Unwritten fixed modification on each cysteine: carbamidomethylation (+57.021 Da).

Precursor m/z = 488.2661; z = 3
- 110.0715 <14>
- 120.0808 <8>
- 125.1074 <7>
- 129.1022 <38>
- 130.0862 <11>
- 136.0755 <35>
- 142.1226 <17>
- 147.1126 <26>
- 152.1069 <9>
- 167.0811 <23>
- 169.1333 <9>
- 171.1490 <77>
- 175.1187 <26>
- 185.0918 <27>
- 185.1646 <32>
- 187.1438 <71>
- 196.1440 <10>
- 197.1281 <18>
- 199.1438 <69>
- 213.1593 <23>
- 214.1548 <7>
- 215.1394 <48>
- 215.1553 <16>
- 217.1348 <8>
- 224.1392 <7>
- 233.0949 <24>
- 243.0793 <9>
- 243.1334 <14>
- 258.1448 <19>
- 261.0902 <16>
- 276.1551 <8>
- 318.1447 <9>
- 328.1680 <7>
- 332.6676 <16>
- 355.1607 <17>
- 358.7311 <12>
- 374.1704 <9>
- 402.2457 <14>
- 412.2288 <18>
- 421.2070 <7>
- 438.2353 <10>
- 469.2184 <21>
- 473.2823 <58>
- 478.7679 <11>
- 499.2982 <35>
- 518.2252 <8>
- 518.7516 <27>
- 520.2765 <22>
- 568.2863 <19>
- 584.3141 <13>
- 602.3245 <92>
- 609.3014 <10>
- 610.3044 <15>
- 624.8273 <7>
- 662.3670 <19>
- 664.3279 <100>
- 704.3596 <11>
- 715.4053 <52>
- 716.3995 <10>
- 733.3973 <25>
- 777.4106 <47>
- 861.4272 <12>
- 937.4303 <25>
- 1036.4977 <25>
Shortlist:
1. ITIVVCDHIHQK (prob. 0.99)
PTMs: only the fixed ones; Theoretical neutral mass: 1461.7762 Da; Observed mass: 1461.776 Da
Identified fragments: 110.0715 = immonium H, 129.1022 = y1-H2O, 130.0862 = y1-NH3, 147.1126 = y1, 187.1438 = a2, 197.1281 = b2-H2O, 215.1394 = b2, 258.1448 = y2-NH3, 412.2288 = y3, 469.2184 = y7²⁺, 518.7516 = y8²⁺, 568.2863 = y9²⁺, 624.8273 = y10²⁺, 662.3670 = y5, 937.4303 = y7, 1036.4977 = y8

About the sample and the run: Sample conditions: organism: microbial mat metagenome (Epsilon- and Gammaproteobacteria); material: filamentous microbial biofilm; setting: shallow-water marine gas vent, about 3 m depth; extract: total protein, Laemmli buffer and urea, in-gel trypsin digest; method: label-free nanoLC-MS/MS, C18, Q Exactive HF, data-dependent acquisition. Peptides were produced with trypsin as the protease.